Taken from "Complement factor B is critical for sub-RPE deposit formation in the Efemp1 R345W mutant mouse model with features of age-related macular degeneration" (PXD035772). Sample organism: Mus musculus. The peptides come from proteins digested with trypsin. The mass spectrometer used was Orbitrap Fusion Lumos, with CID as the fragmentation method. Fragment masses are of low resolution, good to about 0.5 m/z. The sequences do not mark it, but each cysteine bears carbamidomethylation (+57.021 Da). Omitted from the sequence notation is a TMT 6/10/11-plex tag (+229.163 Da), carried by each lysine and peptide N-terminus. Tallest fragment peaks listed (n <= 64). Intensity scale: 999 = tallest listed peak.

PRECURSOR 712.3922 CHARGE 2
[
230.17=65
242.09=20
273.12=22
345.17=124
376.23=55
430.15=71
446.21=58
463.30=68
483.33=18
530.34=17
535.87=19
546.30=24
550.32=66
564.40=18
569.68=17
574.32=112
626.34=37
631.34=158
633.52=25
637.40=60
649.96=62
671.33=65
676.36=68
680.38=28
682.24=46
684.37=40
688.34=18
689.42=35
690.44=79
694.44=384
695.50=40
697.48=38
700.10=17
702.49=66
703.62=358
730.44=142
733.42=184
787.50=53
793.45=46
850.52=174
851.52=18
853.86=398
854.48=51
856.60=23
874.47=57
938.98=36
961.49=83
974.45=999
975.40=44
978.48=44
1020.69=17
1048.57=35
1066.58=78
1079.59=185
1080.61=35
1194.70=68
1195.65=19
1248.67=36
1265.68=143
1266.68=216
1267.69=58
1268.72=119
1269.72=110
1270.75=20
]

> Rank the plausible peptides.
DTQGVGSSSK [0.99]

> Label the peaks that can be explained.
* 376.23 = y1
* 463.30 = y2
* 550.32 = y3
* 637.40 = y4
* 694.44 = y5
* 793.45 = y6
* 850.52 = y7
* 978.48 = y8
* 1079.59 = y9
* 345.17 = b1
* 574.32 = b3
* 631.34 = b4
* 730.44 = b5
* 787.50 = b6
* 874.47 = b7
* 961.49 = b8
* 1048.57 = b9
* 676.36 = y5-H2O
* 856.60 = b7-H2O
* 546.30 = a3
* 702.49 = a5
* 703.62 = prec-H2O++
* 695.50 = y5 iso1
* 851.52 = y7 iso1
* 1080.61 = y9 iso1

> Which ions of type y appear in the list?
y1, y2, y3, y4, y5, y6, y7, y8 and y9.

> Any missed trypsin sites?
No missed sites.

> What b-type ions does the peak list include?
b1, b3, b4, b5, b6, b7, b8 and b9.

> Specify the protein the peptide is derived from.
AT-rich interactive domain-containing protein 4B (Arid4b, A2CG63), residues 1123 to 1132.